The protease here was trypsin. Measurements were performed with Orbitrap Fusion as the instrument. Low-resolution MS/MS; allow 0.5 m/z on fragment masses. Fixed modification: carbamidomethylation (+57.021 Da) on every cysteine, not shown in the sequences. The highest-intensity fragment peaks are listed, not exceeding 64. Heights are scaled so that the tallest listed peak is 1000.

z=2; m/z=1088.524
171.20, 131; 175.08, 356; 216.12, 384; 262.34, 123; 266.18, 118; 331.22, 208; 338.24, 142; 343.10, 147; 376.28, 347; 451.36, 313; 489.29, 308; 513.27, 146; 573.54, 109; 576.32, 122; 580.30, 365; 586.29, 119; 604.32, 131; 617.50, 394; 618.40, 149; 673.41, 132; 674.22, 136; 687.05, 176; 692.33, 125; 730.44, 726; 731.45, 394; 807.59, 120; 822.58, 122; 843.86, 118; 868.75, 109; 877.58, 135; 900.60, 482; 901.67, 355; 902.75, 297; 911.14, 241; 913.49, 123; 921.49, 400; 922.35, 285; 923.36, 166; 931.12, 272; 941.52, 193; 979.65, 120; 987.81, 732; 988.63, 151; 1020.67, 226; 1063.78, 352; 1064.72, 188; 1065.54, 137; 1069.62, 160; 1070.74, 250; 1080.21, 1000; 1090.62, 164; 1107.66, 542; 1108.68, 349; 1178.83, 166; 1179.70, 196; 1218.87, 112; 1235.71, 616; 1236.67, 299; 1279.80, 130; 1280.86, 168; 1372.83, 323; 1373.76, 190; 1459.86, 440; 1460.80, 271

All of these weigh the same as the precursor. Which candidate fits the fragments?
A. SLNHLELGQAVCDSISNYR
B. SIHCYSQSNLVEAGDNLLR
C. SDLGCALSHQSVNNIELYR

C; SDLGCALSHQSVNNIELYR.

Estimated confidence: secure
Marked peaks:
| m/z | ion |
|---|---|
| 987.81 | y17++ |
| 730.44 | y12++ |
| 1235.71 | y10 |
| 1107.66 | y9 |
| 1459.86 | y12 |
| 921.49 | y7 |
| 580.30 | y4 |
| 175.08 | y1 or a2 |
| 1108.68 | y9 isotope |
| 1372.83 | y11 |
| 451.36 | y3 |
| 1236.67 | y10 isotope |
| 922.35 | y7 isotope |
| 931.12 | y16++ |
| 1460.80 | y12 isotope |
| 1020.67 | y8 |
| 941.52 | b9 |
| 1373.76 | y11 isotope |
| 687.05 | y11++ |
| 1090.62 | y9-NH3 |
| 1069.62 | b10 |
| 338.24 | y2 |
| 604.32 | b6 |
| 913.49 | a9 |
| 576.32 | a6 |
| 822.58 | y14++ |
| 807.59 | y6 |
| 586.29 | b6-H2O |